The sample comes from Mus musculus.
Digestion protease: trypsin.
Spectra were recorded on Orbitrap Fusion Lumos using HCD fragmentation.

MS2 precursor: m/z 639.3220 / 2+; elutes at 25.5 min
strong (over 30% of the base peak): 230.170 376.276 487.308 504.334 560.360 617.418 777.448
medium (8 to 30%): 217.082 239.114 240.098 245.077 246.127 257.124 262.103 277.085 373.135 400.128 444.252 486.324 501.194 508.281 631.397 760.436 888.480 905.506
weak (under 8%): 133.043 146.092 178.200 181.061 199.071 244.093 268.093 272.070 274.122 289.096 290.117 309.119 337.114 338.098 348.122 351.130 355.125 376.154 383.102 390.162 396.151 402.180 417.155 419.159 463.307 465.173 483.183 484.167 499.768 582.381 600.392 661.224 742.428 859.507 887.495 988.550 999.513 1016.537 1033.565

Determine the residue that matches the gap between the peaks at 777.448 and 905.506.
It works out to 128.058, which fits glutamine (Q) (residue mass 128.059).

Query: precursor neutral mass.
Result 1276.629 Da; calc: (m/z − 1.00728) × 2.

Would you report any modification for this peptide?
Yes, specifically carbamidomethylation on C5 and a TMT 6/10/11-plex tag on K8.

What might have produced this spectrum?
{"DEQQC(+57.02)LQK(+229.16)": 0.99}

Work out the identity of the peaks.
376.276 [y1]; 504.334 [y2]; 617.418 [y3]; 777.448 [y4]; 905.506 [y5]; 1033.565 [y6]; 245.077 [b2]; 373.135 [b3]; 501.194 [b4]; 661.224 [b5]; 486.324 [y2-18]; 487.308 [y2-17]; 600.392 [y3-17]; 888.480 [y5-17]; 1016.537 [y6-17]; 355.125 [b3-18]; 483.183 [b4-18]; 484.167 [b4-17]; 217.082 [a2]; 246.127 [internal C(+57.02)L-28]; 257.124 [internal QQ]; 274.122 [internal C(+57.02)L]; 289.096 [internal QC(+57.02)]; 402.180 [internal QC(+57.02)L]; 417.155 [internal QQC(+57.02)]; 133.043 [imm(C(cam))]; 230.170 [tag ion]